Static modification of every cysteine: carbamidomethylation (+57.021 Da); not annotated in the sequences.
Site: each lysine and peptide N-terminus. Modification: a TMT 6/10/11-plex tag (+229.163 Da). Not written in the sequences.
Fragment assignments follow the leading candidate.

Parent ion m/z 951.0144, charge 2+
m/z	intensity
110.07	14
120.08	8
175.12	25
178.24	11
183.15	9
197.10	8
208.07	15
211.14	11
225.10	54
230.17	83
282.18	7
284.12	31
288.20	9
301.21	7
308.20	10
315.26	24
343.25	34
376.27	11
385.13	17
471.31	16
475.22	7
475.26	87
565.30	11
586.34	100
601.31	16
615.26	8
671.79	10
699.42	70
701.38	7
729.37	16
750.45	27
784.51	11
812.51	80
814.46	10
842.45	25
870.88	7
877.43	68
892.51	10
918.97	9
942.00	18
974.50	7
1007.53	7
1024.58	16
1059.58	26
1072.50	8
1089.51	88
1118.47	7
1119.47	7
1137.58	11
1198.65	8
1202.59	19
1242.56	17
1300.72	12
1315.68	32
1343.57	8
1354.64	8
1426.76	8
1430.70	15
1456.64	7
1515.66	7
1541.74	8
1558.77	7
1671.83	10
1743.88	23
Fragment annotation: y1 (175.12), y4 (475.26), y8 (877.43), y10 (1089.51), y11 (1202.59), y12 (1315.68), y13 (1430.70), y14 (1558.77), b1 (343.25), b2 (471.31), b3 (586.34), b4 (699.42), b5 (812.51), b7 (1024.58), b9 (1198.65), b11 (1426.76), y10-NH3 (1072.50), y14-NH3 (1541.74), a1 (315.26), a5 (784.51), p-H2O++ (942.00), internal LP-CO (183.15), internal LP (211.14), internal PDSSID (615.26), cleaved tag (230.17)
Peptide candidates:
1. IQDLLPDSSIDAQTR 99%
Precursor error: +2.0 ppm
Matched intensity: 62%
Protein match: Serpin domain-containing protein (SERPINB9, A0ABI7XTT4)
Protein positions: 216-230
Precursor neutral mass: 1900.014 Da
Stretches of unproven order: P6-D7, I10-D11, A12-T14

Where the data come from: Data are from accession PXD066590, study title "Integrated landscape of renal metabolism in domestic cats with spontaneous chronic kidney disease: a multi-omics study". The origin of the sample is Felis catus. The sample: material: kidney cortex. Digestion of the proteins employed trypsin. Data were collected on Orbitrap Fusion Lumos.